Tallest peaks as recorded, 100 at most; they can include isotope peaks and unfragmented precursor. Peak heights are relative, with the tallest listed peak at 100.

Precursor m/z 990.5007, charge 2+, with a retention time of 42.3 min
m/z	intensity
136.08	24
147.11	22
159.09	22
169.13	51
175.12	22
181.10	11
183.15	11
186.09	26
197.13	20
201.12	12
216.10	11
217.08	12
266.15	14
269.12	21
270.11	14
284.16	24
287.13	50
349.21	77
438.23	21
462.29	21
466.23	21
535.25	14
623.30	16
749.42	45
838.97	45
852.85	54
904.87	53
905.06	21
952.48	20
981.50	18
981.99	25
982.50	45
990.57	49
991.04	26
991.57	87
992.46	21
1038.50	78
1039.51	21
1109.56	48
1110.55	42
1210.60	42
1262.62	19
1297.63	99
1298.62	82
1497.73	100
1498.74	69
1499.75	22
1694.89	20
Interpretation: QGTPVSLSTASSDTWITTK [0.99]
Mods: none
Molecular formula: C85H138N22O32
Calculated monoisotopic mass: 1978.9848 Da
Precursor error: +1.1 ppm
Cleavages seen: 11 of 18
Residues the ladder does not order: Q1-G2, P4-V5, S6-L7, S11-D13, T14-W15
Ions assigned: 147.11 is y1, 159.09 is immonium W, 169.13 is int. PV-CO, 186.09 is b2, 197.13 is int. PV, 201.12 is int. SL, 217.08 is int. DT, 266.15 is int. PVS-H2O, 269.12 is b3-H2O, 270.11 is b3-NH3, 284.16 is int. PVS, 287.13 is b3, 349.21 is y3, 462.29 is y4, 466.23 is b5-NH3, 749.42 is y6, 981.50 is precursor-H2O^2, 981.99 is precursor-NH3^2, 1038.50 is y9, 1039.51 is y9 M+1, 1109.56 is y10, 1110.55 is y10 M+1, 1210.60 is y11, 1297.63 is y12, 1298.62 is y12 M+1, 1497.73 is y14, 1498.74 is y14 M+1, 1499.75 is y14 M+2

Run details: Digestion enzyme: trypsin. How were the spectra acquired? On Q Exactive HF, using HCD.